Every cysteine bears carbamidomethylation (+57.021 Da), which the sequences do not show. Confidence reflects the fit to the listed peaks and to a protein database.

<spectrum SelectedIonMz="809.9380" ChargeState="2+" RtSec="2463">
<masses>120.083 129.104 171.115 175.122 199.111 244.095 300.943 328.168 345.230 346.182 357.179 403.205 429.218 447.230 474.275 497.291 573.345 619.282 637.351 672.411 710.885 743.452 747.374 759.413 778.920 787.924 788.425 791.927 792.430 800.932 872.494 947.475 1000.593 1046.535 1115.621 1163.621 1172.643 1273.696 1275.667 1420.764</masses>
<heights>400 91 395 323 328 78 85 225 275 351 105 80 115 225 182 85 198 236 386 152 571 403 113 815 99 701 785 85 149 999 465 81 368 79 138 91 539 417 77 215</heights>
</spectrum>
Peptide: TPFTGDKEAVVEAVR, probability 0.99
Precursor error: +15.6 ppm; Share of listed intensity explained: 78%; Bonds covered: 13 of 14; From protein: 6-phosphogluconate dehydrogenase, decarboxylating (gndA, A0A1D2LDY5); Position in protein: 310-324; Neutral mass: 1617.861 Da
Ions assigned:
120.083  F immonium
171.115  a2
175.122  y1
199.111  b2
328.168  b3-18
345.230  y3
346.182  b3
403.205  int PFTG
429.218  b4-18
447.230  b4
474.275  y4
573.345  y5
619.282  b6
637.351  y12^2
672.411  y6
710.885  y13^2
743.452  y7
747.374  b7
759.413  y14^2
800.932  precursor-18^2
872.494  y8
1000.593  y9
1046.535  b10
1115.621  y10
1172.643  y11
1273.696  y12
1420.764  y13

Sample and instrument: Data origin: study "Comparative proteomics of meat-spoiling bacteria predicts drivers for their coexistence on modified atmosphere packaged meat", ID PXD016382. Digestion protease: trypsin. Acquired on Q Exactive HF-X with HCD.